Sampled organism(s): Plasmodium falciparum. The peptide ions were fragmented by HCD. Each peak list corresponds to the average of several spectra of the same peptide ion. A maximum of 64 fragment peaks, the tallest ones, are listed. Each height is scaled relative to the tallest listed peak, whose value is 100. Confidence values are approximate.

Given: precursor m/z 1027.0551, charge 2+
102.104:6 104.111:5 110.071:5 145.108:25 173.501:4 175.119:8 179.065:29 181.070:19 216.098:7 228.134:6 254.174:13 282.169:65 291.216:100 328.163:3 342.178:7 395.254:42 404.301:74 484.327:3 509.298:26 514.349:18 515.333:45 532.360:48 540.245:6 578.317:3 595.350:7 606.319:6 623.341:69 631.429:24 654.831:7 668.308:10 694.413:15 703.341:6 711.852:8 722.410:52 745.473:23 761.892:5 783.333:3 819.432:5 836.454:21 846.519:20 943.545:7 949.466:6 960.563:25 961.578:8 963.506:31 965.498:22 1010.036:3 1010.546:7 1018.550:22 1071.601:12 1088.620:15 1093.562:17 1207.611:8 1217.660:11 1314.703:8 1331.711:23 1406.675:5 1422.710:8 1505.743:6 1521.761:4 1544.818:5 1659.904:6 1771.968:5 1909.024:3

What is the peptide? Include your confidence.
(+144.10)-HINNVNEQNTNVQIK(+144.10)
Certainty: almost certain, 99%
Competing matches: none close

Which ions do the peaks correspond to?
y1	291.216
y2	404.301
y3	532.360
y4	631.429
y5	745.473
y6	846.519
y7	960.563
y8	1088.620
y9	1217.660
y10	1331.711
y12	1544.818
b1	282.169
b2	395.254
b3	509.298
b4	623.341
b5	722.410
b6	836.454
b7	965.498
b8	1093.562
b9	1207.611
b10^2+	654.831
b11^2+	711.852
b12	1521.761
y3-H2O	514.349
y3-NH3	515.333
y7-NH3	943.545
y8-NH3	1071.601
b4-NH3	606.319
b6-NH3	819.432
b11-NH3^2+	703.341
a1	254.174
a4	595.350
a5	694.413
parent-NH3^2+	1018.550
int NT	216.098
int IN	228.134
int NNV	328.163
int INN	342.178
immonium H	110.071
tag ion	145.108
y7 13C	961.578

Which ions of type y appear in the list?
y1, y2, y3, y4, y5, y6, y7, y8, y9, y10 and y12.

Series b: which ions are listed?
b1, b2, b3, b4, b5, b6, b7, b8, b9, b10, b11 and b12.

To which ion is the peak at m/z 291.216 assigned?
The annotation at m/z 291.216 is y1, which stands for the last residue (K), charge 1+.